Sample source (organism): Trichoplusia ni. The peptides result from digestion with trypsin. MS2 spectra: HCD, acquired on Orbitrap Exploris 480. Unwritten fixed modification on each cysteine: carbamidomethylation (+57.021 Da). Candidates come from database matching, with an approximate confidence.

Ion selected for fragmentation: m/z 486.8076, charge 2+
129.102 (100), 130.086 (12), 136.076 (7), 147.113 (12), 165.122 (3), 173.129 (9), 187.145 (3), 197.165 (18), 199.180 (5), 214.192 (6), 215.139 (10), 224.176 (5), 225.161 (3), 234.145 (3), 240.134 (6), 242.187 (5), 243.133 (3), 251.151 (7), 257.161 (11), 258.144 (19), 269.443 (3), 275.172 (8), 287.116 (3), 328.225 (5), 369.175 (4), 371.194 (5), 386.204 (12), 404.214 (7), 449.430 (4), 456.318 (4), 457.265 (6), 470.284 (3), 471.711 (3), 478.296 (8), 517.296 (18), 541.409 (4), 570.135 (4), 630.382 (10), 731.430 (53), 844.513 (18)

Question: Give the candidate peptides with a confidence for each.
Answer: {"KITILEQK": "99%"}

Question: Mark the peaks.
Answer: 147.113: y1 | 275.172: y2 | 404.214: y3 | 517.296: y4 | 630.382: y5 | 731.430: y6 | 844.513: y7 | 242.187: b2 | 456.318: b4 | 129.102: y1-H2O | 130.086: y1-NH3 | 257.161: y2-H2O | 258.144: y2-NH3 | 386.204: y3-H2O | 224.176: b2-H2O | 225.161: b2-NH3 | 214.192: a2 | 478.296: precursor-NH3(2+) | 187.145: internal IT-CO | 215.139: internal IT | 243.133: internal LE | 328.225: internal ITI | 371.194: internal LEQ | 457.265: internal TILE

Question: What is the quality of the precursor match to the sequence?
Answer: The deviation from the calculated m/z of 486.8080 is -0.9 ppm.

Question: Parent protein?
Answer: Death-inducer obliterator 1 (LOC113501928, A0A7E5WEA6), residues 167 to 174 (other genes whose proteins hold it: 1).

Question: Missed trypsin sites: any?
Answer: 1 found, after K1.

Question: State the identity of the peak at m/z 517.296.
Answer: m/z: 517.296 | Ion: y4 | Description: the last 4 residues (LEQK), charge 1+